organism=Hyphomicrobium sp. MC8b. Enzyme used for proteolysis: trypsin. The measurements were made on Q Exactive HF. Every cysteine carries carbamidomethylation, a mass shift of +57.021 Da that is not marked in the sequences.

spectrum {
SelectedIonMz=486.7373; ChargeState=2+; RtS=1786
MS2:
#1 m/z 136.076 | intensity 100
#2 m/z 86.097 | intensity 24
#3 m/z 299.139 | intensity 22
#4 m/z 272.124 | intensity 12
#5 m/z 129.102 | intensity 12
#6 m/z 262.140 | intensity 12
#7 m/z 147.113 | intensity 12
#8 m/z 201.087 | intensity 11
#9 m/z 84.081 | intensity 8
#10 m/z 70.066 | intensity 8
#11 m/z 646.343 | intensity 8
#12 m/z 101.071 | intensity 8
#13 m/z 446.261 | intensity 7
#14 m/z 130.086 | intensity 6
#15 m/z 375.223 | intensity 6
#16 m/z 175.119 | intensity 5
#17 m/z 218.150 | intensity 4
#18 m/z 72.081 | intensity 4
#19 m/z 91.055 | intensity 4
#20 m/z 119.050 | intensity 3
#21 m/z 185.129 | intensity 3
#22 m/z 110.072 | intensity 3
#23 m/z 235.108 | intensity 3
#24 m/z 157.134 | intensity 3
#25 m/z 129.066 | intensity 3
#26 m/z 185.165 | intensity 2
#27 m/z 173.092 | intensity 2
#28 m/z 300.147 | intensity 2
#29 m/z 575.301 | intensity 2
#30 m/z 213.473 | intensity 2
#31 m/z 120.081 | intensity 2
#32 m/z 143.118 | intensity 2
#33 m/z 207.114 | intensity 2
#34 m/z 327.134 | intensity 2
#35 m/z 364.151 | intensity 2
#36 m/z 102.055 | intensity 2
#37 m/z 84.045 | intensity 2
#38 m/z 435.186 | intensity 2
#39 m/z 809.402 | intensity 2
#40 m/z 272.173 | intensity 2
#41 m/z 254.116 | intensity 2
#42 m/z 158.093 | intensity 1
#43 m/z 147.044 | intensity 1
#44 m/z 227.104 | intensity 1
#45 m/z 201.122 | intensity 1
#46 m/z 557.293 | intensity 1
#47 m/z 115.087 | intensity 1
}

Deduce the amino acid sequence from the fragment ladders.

The precursor, m/z 486.7373 with charge state 2+, has neutral mass 971.460 Da.

y fragments, read from the C-terminus, starting with one water and one proton (19.018):
y1 147.113: +128.095 = K
y2 262.140: +115.027 = D
y3 375.223: +113.083 = L/I
y4 446.261: +71.038 = A
y5 575.301: +129.040 = E
y6 646.343: +71.042 = A
y7 809.402: +163.059 = Y
The last y ion falls 163.07 short of MH+, which corresponds to Y

The sequence assigned to this spectrum is YYAEALDK, and its computed mass is 971.460 Da. The masses do not tell L from I, so that choice is not read from the ladders.

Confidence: near certain, 99%
Fragment matches: 147.11 [y1 +K], 262.14 [y2 +D], 375.22 [y3 +L], 446.26 [y4 +A], 575.30 [y5 +E], 646.34 [y6 +A], 809.40 [y7 +Y], 327.13 [b2 +YY], 129.10 [y1-H2O], 130.09 [y1-NH3], 557.29 [y5-H2O], 299.14 [a2], 157.13 [int AL-CO], 173.09 [int AE-CO], 185.13 [int AL], 201.09 [int AE], 207.11 [int YA-CO], 235.11 [int YA], 272.12 [int AEA], 364.15 [int YAE], 435.19 [int YAEA], 84.05 [imm. E-H2O], 84.08 [imm. K-NH3], 86.10 [imm. L/I], 102.06 [imm. E], 136.08 [imm. Y]